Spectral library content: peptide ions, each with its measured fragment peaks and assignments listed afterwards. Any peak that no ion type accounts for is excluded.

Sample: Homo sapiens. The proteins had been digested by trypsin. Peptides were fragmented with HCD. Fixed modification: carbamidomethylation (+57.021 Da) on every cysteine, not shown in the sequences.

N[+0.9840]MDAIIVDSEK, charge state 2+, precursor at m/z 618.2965
102.06 / 10 [Imm-E]
104.05 / 4 [Imm-M]
129.10 / 12 [y1-H2O]
147.11 / 13 [y1]
157.13 / 3 [internal AI-CO]
185.13 / 9 [internal AI]
219.08 / 82 [a2]
247.07 / 44 [b2]
276.16 / 4 [y2]
300.16 / 9 [internal DAI]
362.10 / 57 [b3]
363.19 / 17 [y3]
405.14 / 10 [a4]
413.24 / 4 [internal DAII]
415.13 / 5 [b4-H2O]
433.14 / 49 [b4]
441.27 / 9 [internal IIVD]
478.22 / 22 [y4]
518.23 / 4 [a5]
546.22 / 13 [b5]
577.28 / 40 [y5]
690.37 / 100 [y6]
803.45 / 55 [y7]
874.49 / 37 [y8]
989.52 / 67 [y9]
Posterior probability: 0.99